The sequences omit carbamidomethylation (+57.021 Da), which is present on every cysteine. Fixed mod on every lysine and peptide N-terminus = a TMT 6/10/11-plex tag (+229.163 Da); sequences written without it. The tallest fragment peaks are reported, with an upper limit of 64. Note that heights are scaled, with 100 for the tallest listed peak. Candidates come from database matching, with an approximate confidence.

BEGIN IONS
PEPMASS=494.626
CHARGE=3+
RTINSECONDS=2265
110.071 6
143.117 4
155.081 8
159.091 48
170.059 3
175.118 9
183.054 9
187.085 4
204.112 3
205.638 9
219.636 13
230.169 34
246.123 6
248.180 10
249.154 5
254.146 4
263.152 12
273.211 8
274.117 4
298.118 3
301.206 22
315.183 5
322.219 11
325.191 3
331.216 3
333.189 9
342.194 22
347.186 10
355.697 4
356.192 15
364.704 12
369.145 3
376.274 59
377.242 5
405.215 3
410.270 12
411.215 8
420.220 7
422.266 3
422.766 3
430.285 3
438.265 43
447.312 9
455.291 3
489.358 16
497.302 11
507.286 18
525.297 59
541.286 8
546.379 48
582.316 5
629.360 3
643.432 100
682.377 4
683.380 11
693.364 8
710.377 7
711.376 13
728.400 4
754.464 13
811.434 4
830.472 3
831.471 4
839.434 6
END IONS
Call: AHSWQPGIK - high, 99%
Mods: only the fixed ones
Molecular formula: C63[13C]8H110N16[15N]2O16
Matched intensity: 77%
Backbone bonds with an ion: 8 of 8
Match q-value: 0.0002
Neutral mass: 1480.856 Da
Residues the ladder does not order: none
Explained peaks: {"y1": 376.274, "y2": 489.358, "y3": 546.379, "y4": 643.432, "y4^2+": 322.219, "b1": 301.206, "b2": 438.265, "b2^2+": 219.636, "b3": 525.297, "b3^2+": 263.152, "b4": 711.376, "b4^2+": 356.192, "b5": 839.434, "b5^2+": 420.220, "y5-17": 754.464, "b3-18": 507.286, "b3-18^2+": 254.146, "b4-18": 693.364, "b4-18^2+": 347.186, "b5-18^2+": 411.215, "a1": 273.211, "a2": 410.270, "a3": 497.302, "a4": 683.380, "a5": 811.434, "int PG": 155.081, "int SW-28": 246.123, "int SW": 274.117, "imm(H)": 110.071, "imm(W)": 159.091, "cleaved tag": 230.169}

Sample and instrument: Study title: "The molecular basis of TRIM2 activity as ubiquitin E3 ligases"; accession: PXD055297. Species in the dataset: Homo sapiens and Mus musculus. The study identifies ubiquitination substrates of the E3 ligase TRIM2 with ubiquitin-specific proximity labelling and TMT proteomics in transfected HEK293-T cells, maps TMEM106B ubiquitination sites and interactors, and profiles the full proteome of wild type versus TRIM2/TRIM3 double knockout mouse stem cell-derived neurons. Sample details: method: TMT isobaric labelling, high pH reversed-phase fractionation, nanoLC-MS/MS DDA; fraction: fraction 3. Protein digestion was performed with trypsin. The fragments were produced by HCD.